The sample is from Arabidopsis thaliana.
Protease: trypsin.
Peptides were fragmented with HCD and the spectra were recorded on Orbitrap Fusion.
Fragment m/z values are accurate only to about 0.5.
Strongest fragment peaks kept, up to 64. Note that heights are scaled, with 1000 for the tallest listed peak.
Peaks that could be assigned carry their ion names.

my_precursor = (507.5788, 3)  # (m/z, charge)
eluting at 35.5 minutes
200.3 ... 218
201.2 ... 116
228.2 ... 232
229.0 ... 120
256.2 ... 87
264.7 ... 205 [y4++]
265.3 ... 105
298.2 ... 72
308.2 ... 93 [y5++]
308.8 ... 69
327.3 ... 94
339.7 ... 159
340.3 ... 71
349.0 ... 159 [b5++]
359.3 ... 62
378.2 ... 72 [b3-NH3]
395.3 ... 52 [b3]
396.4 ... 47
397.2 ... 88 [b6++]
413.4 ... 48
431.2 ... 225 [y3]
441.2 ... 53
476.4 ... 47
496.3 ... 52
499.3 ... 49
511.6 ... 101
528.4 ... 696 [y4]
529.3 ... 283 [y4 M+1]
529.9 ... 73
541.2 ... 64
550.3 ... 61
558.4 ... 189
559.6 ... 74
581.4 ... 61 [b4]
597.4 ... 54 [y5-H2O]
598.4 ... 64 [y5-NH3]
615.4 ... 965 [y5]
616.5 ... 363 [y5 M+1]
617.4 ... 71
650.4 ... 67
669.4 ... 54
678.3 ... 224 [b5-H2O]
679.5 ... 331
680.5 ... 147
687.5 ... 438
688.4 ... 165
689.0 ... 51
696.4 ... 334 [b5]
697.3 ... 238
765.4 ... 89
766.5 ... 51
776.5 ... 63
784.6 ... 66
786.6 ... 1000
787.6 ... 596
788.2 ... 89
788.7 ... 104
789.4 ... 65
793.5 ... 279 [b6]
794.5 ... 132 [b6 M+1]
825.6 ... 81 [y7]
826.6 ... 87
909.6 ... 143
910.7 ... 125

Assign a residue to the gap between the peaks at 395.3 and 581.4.
The peaks are 186.1 apart, matching tryptophan (W) with residue mass 186.1.

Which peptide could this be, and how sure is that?
#1 QEHWDPISPQQR (secure)

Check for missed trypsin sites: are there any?
No site was missed.

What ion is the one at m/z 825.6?
m/z 825.6 represents y7, namely the last 7 residues (PISPQQR), charge 1+.

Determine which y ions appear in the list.
y3, y4, y5 and y7.